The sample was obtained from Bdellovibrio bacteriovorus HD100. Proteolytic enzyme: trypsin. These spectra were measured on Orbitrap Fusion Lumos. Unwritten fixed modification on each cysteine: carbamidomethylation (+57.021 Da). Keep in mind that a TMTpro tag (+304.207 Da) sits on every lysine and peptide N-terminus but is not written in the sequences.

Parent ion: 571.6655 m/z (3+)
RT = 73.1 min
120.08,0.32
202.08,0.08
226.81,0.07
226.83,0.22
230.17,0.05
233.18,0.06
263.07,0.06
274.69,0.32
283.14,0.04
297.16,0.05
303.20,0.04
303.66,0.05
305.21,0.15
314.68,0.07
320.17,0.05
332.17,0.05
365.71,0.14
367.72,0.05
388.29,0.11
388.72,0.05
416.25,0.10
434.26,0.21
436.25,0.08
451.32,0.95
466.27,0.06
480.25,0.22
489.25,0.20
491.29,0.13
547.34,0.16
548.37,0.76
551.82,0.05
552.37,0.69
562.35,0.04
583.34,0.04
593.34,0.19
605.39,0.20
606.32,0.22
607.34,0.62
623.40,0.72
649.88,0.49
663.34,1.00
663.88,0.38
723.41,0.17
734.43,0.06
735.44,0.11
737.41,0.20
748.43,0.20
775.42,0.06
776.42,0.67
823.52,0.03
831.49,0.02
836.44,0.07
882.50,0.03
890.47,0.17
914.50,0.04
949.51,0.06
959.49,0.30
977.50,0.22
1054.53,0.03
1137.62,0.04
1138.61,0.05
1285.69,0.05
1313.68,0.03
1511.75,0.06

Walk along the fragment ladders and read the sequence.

The 3+ precursor ion, m/z 571.6655, has neutral mass 1711.975 Da.

Starting from water plus a proton (19.018), the y series reads from the C-terminus:
y1 451.32: +432.30 = K(+304.21)
y2 552.37: +101.05 = T
y3 623.40: +71.03 = A
y5 823.52: +200.12 = maybe L/I + S, or T + V; order not shown
Interval from the last y ion to the full peptide (MH+): 889.46 = a gap of unknown composition

b-ion ladder, read starting at the N-terminus, from a single proton (1.007):
b1 491.29: +490.28 = W with the terminal +304.21
b2 606.32: +115.03 = D
b3 663.34: +57.02 = G
b4 776.42: +113.08 = L/I
b5 890.47: +114.05 = N
b6 977.50: +87.03 = S

From b 977.50, y 623.40 and the neutral mass: 113.09 = L/I

The matched peptide is WDGINSLATK, calculated mass 1711.975 Da. The ladders do not distinguish L from I.

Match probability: 99%
Annotation:
451.32	y1 +K
552.37	y2 +T
623.40	y3 +A
823.52	y5 +SL
491.29	b1 +W
606.32	b2 +D
663.34	b3 +G
776.42	b4 +I
890.47	b5 +N
977.50	b6 +S
605.39	y3-18
303.20	y3-18^2
959.49	b6-18
748.43	a4
949.51	a6
202.08	internal-NS
305.21	whole tag